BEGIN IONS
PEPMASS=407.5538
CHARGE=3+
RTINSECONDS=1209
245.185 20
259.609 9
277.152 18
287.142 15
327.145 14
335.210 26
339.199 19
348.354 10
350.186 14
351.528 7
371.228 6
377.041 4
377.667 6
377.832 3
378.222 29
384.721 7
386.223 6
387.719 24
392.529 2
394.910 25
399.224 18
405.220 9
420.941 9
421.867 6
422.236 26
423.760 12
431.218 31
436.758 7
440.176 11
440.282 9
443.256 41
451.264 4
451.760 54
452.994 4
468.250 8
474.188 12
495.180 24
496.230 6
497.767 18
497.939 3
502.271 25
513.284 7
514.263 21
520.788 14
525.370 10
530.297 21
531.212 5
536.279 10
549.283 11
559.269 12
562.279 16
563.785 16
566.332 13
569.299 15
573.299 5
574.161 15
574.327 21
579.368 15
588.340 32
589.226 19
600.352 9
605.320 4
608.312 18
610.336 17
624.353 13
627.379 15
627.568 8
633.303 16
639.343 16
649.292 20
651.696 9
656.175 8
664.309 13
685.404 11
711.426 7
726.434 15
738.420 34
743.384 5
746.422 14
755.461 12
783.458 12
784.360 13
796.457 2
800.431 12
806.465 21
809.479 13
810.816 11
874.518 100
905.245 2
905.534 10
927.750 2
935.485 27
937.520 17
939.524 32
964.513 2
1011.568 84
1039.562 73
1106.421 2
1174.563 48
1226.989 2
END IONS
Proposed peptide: REISRIFHY
Match probability: 95%
Competing matches: -
Mods: none; Formula: C56H85N17O14; Precursor error: -5.4 ppm; Bonds covered: 5 of 8; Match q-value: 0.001; From protein: Constitutive coactivator of peroxisome proliferator-activated receptor gamma (FAM120B, Q96EK7); Protein positions: 110-118; Stretches of unproven order: R1-E2, S4-I6
Peak labels:
* 935.485 = y7
* 468.250 = y7²⁺
* 399.224 = b3
* 755.461 = b6
* 378.222 = b6²⁺
* 451.760 = b7²⁺
* 1039.562 = b8
* 624.353 = b5-H2O
* 738.420 = b6-NH3
* 443.256 = b7-NH3²⁺
* 371.228 = a3
* 1011.568 = a8

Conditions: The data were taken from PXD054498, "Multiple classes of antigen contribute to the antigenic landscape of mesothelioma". The material is from Homo sapiens. Experimental condition: material: pleural effusion cells; clinical group: epithelioid malignant pleural mesothelioma; extract: HLA class I peptides (W6/32 immunoprecipitation). Undigested sample; no protease applied. Instrument | Bruker Daltonics timsTOF series.